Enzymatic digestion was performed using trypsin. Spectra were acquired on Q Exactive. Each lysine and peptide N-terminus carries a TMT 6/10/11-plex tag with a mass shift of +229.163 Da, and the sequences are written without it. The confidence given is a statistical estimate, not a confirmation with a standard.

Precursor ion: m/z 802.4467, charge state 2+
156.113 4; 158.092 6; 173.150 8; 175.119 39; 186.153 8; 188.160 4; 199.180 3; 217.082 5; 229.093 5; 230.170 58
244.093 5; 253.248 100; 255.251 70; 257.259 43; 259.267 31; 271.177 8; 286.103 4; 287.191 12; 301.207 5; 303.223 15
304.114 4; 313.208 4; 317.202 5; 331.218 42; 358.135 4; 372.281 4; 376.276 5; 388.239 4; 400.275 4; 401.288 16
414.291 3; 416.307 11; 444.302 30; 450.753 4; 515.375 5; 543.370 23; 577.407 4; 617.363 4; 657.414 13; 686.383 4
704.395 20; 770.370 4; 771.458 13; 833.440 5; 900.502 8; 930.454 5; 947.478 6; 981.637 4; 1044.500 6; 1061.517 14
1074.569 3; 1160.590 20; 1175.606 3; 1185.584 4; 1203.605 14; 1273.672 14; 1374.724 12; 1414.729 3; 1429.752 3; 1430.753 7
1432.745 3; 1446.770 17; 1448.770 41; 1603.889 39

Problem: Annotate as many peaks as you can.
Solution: 175.12 -> y(1) +R, 401.29 -> y(3) +II, 617.36 -> y(5) +SE, 704.40 -> y(6) +S, 833.44 -> y(7) +E, 947.48 -> y(8) +N, 1061.52 -> y(9) +N, 1160.59 -> y(10) +V, 1273.67 -> y(11) +I, 331.22 -> b(1) +T, 444.30 -> b(2) +I, 543.37 -> b(3) +V, 657.41 -> b(4) +N, 771.46 -> b(5) +N, 900.50 -> b(6) +E, 1074.57 -> b(8) +SS, 1203.61 -> b(9) +E, 158.09 -> y(1)-NH3, 271.18 -> y(2)-NH3, 686.38 -> y(6)-H2O, 930.45 -> y(8)-NH3, 1044.50 -> y(9)-NH3, 1185.58 -> b(9)-H2O, 303.22 -> a(1), 416.31 -> a(2), 515.38 -> a(3), 1175.61 -> a(9), 1603.89 -> parent, 286.10 -> ESS-H2O internal, 304.11 -> ESS internal, 358.14 -> NNE internal, 230.17 -> cleaved tag

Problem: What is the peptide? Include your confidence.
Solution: {"TIVNNESSEIIR": "99%"}